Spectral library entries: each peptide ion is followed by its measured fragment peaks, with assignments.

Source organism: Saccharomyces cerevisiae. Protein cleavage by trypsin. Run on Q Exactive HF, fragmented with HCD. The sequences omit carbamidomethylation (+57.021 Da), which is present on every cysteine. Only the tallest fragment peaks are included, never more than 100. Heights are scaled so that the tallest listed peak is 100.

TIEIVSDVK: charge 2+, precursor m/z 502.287
110.0714 3
112.8857 3
114.0914 4
120.0809 11
129.1025 66 y1-H2O
130.0651 4
130.0865 6 y1-NH3
130.9229 2
132.0806 2
132.1019 3
136.0758 22
142.1229 4
143.1179 8
147.1128 15 y1
157.0608 3
159.0770 3
159.0907 2
159.1130 76
166.0863 2
169.1333 2
171.1130 7
173.1281 5
175.1195 2
177.1021 3
182.8491 3
183.1494 5
185.1287 2
185.1653 6
187.0889 2
187.1082 16
187.1443 100 a2
197.1289 5 b2-H2O
199.1814 3
201.1235 13
211.1443 3
213.1596 6
215.1021 4
215.1390 31 b2
217.0815 2
221.2532 3
228.1704 79 y2-H2O
229.1179 3
243.1341 10
244.1665 11
245.0755 3
246.1816 19 y2
249.1604 3
256.1659 15
260.1982 2
270.1235 6
272.1594 2
273.1591 4
282.1543 2
284.1235 2 internal VSD-H2O
288.1340 3
290.1707 4
300.1921 6 internal IVS
302.1336 8 internal VSD
316.1132 7
317.2187 7
324.1927 4 internal EIV-H2O
326.1718 4 b3-H2O
327.2031 2
342.2041 4 internal EIV
344.1828 7 b3
345.7318 3
361.2089 4 y3
371.1906 10
388.2564 7
401.2026 2 internal VSDV
429.1980 3
448.2413 15 y4
451.5813 2
456.2564 4
458.1898 2
484.3169 3
498.1845 2
500.2352 5
512.8011 4
519.2760 2
526.2532 4
544.2609 7
547.3092 15 y5
571.2717 7
572.3773 7
590.3165 3
594.3298 5
613.3331 4
614.5656 3
660.3943 13 y6
701.4228 5
740.3824 3 b7-H2O
741.3948 2
771.4260 8 y7-H2O
777.3966 3
789.4362 42 y7
816.4478 30
885.0040 4
911.5037 2
921.6884 2
Conf.: 99%